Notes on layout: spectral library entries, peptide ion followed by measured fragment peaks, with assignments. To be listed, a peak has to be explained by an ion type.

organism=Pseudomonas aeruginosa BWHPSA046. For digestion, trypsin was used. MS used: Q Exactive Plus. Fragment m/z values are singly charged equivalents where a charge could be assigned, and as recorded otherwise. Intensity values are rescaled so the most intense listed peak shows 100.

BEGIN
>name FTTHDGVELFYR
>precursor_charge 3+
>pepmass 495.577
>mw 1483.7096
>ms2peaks
110.072  28 imm. H
120.081  100 imm. F
136.076  17 imm. Y
175.119  25 y_1
221.131  7 a_2
338.183  14 y_2
485.251  43 y_3
598.337  22 y_4
618.808  5 y_10 2+
727.374  16 y_5
758.348  12 b_7
883.466  5 y_7
887.380  7 b_8
998.481  7 y_8
1135.563  14 y_9
END
Posterior probability: 0.99

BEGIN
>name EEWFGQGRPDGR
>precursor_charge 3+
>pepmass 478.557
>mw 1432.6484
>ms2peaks
101.071  4 imm. Q
102.055  8 a_1
112.087  3 imm. R-NH3
120.081  40 imm. F
158.093  5 y_1-NH3
159.091  61 imm. W
175.119  20 y_1
186.089  4 int(GQ)
213.087  6 int(PD)
231.097  11 a_2
232.140  41 y_2
241.082  5 b_2-H2O
259.093  5 b_2
329.178  6 y_6 2+
393.204  4 y_7 2+
426.211  4 y_4-H2O
427.163  7 b_3-H2O
444.217  8 y_4
486.738  3 y_9-NH3 2+
652.810  3 y_11 2+
842.422  98 y_8
989.489  100 y_9
1158.543  17 y_10-NH3
1175.568  59 y_10
END
Posterior probability: 0.99

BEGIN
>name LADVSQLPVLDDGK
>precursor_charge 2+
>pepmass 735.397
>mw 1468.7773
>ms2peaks
129.103  20 y_1-H2O
147.113  19 y_1
157.134  22 a_2
185.129  26 b_2
187.108  9 y_2-NH3
204.135  7 y_2
300.155  42 b_3
371.229  20 a_4
399.226  7 b_4
425.241  6 int(PVLD)
434.189  10 y_4
540.269  11 int(PVLDD)
547.274  26 y_5
743.391  100 y_7
856.472  27 y_8
984.518  7 y_9
1071.565  56 y_10
1285.655  11 y_12
END
Posterior probability: 0.99

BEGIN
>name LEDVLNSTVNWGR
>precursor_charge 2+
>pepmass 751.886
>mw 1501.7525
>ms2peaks
159.092  4 imm. W
175.119  27 y_1
185.165  5 int(VL-CO)
201.124  5 int(TV)
213.160  5 int(VL)
215.139  21 a_2
228.134  4 int(LN)
232.140  9 y_2
243.134  24 b_2
245.077  4 int(ED)
328.188  5 int(DVL)
344.145  4 int(EDV)
358.161  58 b_3
418.219  4 y_3
429.235  20 a_4
457.231  20 b_4
532.264  19 y_4
631.331  13 y_5
732.382  17 y_6
819.411  43 y_7
915.447  4 y_8-H2O
916.427  13 y_8-NH3
933.453  100 y_8
1029.517  7 y_9-NH3
1046.538  86 y_9
1145.602  7 y_10
1260.636  21 y_11
END
Posterior probability: 0.99